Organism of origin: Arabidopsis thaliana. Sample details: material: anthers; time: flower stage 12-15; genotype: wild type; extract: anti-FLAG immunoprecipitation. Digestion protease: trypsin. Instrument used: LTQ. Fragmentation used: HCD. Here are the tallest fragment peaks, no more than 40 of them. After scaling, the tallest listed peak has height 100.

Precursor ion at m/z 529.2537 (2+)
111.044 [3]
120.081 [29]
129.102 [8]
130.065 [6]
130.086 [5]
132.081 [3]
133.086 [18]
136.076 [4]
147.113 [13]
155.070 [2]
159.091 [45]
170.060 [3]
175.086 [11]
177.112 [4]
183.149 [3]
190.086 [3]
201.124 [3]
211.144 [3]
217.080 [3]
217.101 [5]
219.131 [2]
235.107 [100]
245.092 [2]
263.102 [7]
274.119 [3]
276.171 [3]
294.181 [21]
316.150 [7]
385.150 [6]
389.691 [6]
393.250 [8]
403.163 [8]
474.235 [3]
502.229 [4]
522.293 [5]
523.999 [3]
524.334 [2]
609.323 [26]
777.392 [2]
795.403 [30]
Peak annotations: immonium F at 120.081, y1-H2O+ at 129.102, y1-NH3+ at 130.086, y1+ at 147.113, immonium W at 159.091, internal SE at 217.080, a2+ at 235.107, b2-H2O+ at 245.092, b2+ at 263.102, internal WS at 274.119, y2-H2O+ at 276.171, y2+ at 294.181, internal SEV at 316.150, internal WSE-H2O at 385.150, y6-NH3++ at 389.691, y3+ at 393.250, internal WSE at 403.163, internal WSEV at 502.229, y4+ at 522.293, y5+ at 609.323, y6-H2O+ at 777.392, y6+ at 795.403
Match: DFWSEVFK - 99%
Modified residues: none | Molecular formula: C52H68N10O14 | Calculated monoisotopic mass: 1056.4916 Da | Error: +1.1 ppm | Share of listed intensity explained: 81% | Backbone bonds with an ion: 6 of 7 | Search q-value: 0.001 | Measured neutral mass: 1056.493 Da | Stretches of unproven order: D1-F2